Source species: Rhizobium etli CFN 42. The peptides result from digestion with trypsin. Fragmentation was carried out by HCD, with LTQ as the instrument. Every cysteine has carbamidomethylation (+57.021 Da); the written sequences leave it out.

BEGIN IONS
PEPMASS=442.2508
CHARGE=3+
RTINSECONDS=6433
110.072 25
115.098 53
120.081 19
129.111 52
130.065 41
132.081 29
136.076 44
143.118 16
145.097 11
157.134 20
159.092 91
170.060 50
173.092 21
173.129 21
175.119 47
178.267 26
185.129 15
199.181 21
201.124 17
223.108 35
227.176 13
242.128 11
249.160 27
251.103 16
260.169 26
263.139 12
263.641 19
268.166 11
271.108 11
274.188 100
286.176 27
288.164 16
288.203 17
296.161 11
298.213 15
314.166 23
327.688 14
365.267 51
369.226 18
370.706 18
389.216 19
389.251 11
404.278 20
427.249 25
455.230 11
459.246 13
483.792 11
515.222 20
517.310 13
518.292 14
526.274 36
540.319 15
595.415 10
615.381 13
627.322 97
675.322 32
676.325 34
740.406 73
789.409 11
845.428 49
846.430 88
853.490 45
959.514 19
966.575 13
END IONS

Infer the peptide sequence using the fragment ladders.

The precursor, m/z 442.2508 with charge state 3+, has neutral mass 1323.731 Da.

y-ion series, C-terminus onward, starting at 19.018 (water plus a proton):
y1 175.119: +156.101 = R
y2 274.188: +99.069 = V
y3 389.216: +115.028 = D
y4 526.274: +137.058 = H
y5 627.322: +101.048 = T
y6 740.406: +113.084 = L/I
y7 853.490: +113.084 = L/I
y8 966.575: +113.085 = L/I
Subtract the last y ion from the whole peptide (MH+): 358.16 = residues left unassigned

These singly charged ions give only part of the sequence: <gap 358.16>LLLTHDVR. Leu and Ile weigh the same, so both are written L.

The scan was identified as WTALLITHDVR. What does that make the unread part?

WTA accounts for the 358.16 gap (calc. 358.164).
The peptide's calculated mass is 1323.730 Da.

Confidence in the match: confident
Assigned peaks:
* 175.119 = y1
* 274.188 = y2
* 389.216 = y3
* 526.274 = y4
* 263.641 = y4(2+)
* 627.322 = y5
* 314.166 = y5(2+)
* 740.406 = y6
* 370.706 = y6(2+)
* 853.490 = y7
* 427.249 = y7(2+)
* 966.575 = y8
* 483.792 = y8(2+)
* 268.166 = internal TAL-H2O
* 286.176 = internal TAL
* 298.213 = internal ALL
* 110.072 = H immonium
* 159.092 = W immonium